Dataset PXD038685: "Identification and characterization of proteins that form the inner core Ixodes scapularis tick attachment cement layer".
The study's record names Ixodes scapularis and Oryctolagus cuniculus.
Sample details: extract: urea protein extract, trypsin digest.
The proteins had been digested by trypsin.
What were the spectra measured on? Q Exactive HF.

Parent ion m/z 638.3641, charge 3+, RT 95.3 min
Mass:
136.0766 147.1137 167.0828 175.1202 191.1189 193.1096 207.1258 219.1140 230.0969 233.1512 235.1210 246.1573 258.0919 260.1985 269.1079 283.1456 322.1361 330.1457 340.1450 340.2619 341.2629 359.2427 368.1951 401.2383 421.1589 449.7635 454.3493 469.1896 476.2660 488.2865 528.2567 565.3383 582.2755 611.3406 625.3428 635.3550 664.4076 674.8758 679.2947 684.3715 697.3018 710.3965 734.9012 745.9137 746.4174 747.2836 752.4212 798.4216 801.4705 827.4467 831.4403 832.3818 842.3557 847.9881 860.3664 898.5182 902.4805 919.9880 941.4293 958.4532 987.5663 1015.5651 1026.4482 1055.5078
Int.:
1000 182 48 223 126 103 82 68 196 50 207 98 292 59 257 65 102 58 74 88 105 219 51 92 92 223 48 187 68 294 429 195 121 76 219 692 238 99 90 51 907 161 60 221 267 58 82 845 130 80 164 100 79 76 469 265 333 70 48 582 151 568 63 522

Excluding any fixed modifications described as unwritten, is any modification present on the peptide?
No modifications to list.

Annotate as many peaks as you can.
ion	m/z
y1	147.11
y2	260.20
y5	565.34
y6	664.41
y7	801.47
y7 2+	401.24
y8	898.52
y8 2+	449.76
y15 2+	847.99
b2	219.11
b7	831.44
b8	902.48
b9	1015.57
b11 2+	625.34
b12 2+	674.88
b13 2+	710.40
b14 2+	745.91
b15 2+	827.45
a2	191.12
a9	987.57
internal PHVAA	476.27
Y immonium	136.08
b14 2+ isotope	746.42

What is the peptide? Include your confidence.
{"AFVDRIEALPHVAAYLK": "99%"}
Apparently also in the isolation window: HMAELDYPC[Carbamidomethyl]YFEIAR/3 at m/z 638.96, with y1 175.12, y2 246.16, b2 269.11, b3 340.15, y3 359.24, b4 469.19, y4 488.29, b5 582.28, y5 635.36, b6 697.30, y6 798.42, b7 860.37, y7 958.45, y8 1055.51